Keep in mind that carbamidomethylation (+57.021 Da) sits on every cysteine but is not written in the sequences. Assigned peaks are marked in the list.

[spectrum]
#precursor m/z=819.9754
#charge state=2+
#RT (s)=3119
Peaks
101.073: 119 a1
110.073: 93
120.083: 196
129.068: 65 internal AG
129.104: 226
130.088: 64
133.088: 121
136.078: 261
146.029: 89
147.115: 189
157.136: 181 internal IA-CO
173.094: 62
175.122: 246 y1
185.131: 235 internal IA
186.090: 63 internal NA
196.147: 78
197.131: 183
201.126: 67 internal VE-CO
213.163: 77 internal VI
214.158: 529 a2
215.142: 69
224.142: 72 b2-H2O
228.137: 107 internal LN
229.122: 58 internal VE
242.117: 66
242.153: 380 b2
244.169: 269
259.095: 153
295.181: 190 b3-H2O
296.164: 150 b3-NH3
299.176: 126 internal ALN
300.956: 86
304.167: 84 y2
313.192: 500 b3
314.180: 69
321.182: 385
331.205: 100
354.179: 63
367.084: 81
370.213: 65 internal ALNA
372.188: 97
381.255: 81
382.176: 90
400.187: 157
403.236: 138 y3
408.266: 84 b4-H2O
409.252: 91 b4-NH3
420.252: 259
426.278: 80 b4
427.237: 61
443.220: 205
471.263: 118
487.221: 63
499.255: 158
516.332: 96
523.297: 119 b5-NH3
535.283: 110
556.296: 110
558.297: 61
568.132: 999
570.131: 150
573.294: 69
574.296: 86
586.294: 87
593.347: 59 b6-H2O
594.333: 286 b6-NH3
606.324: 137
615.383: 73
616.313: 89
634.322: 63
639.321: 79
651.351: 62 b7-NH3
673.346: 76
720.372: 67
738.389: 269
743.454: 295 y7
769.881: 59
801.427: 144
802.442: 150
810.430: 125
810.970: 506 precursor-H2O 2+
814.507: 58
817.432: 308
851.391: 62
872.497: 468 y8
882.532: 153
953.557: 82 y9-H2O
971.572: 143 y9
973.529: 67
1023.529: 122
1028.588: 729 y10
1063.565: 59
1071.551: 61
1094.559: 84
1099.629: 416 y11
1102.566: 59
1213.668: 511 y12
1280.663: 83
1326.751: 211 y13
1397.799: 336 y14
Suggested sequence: QIALNAGVEGAVIVER [0.99]
Modifications: none; Molecular formula: C71H123N21O23; Mass error: +16.0 ppm; Bond coverage: 11 of 15; Neutral mass: 1637.936 Da

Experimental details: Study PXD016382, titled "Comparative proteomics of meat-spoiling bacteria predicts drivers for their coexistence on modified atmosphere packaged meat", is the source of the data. Experimental condition: material: bacterial cells; medium: meat simulation medium; time: exponential growth phase. The peptides come from proteins digested with trypsin. MS2 spectra: HCD, acquired on Q Exactive HF-X.